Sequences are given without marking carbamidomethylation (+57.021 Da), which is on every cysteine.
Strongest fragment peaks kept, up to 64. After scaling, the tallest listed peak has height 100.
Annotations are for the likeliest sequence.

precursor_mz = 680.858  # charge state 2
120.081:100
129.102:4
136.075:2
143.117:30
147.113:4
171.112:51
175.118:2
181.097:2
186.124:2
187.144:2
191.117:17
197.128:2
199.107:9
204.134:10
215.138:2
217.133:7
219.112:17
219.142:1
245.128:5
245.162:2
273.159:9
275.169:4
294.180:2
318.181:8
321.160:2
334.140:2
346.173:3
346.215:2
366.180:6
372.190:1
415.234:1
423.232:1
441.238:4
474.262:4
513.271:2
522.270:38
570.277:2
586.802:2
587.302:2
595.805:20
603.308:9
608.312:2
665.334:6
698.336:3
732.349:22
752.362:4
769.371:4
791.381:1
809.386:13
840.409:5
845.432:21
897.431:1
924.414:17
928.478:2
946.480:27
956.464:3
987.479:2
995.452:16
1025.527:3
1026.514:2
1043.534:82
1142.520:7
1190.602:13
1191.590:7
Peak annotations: y1 = 147.113 | y2 = 204.134 | y3 = 275.169 | y5 = 474.262 | y6 = 603.308 | y7 = 732.349 | y8 = 845.432 | y9 = 946.480 | y10 = 1043.534 | y10++ = 522.270 | y11 = 1190.602 | y11++ = 595.805 | b2 = 171.112 | b3 = 318.181 | b4 = 415.234 | y1-H2O = 129.102 | y2-H2O = 186.124 | y9-H2O = 928.478 | y10-H2O = 1025.527 | y10-NH3 = 1026.514 | y11-H2O++ = 586.802 | a2 = 143.117 | int(PT-H2O) = 181.097 | int(TL-CO) = 187.144 | int(TL-H2O) = 197.128 | int(PT) = 199.107 | int(TL) = 215.138 | int(FP-CO) = 217.133 | int(FP) = 245.128 | int(FPT) = 346.173 | int(PTLEE) = 570.277 | int(PTLEEQ) = 698.336 | immonium F = 120.081 | y11-H2O++ isotope = 587.302
Best hit: AVFPTLEEQAAGK, high, 99%
Modified residues: none | Elemental formula: C61H97N15O20 | Monoisotopic mass: 1359.7034 Da | Matched intensity: 76% | Bond coverage: 10 of 12 | Observed mass: 1359.701 Da | Residues whose order the peaks leave open: A1-V2, Q9-A10
Probably co-isolated: AFFADGSGANTFR (2+), giving y1 = 175.118 | b2 = 219.112 | b3 = 366.180 | y3 = 423.232 | y5 = 608.312 | y6 = 665.334 | y7 = 752.362 | y8 = 809.386 | y9 = 924.414 | y10 = 995.452 | y11 = 1142.520

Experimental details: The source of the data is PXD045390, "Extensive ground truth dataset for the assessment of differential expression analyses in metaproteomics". Proteins were proteolysed with trypsin. Fragmentation: HCD; instrument: Orbitrap Exploris 480.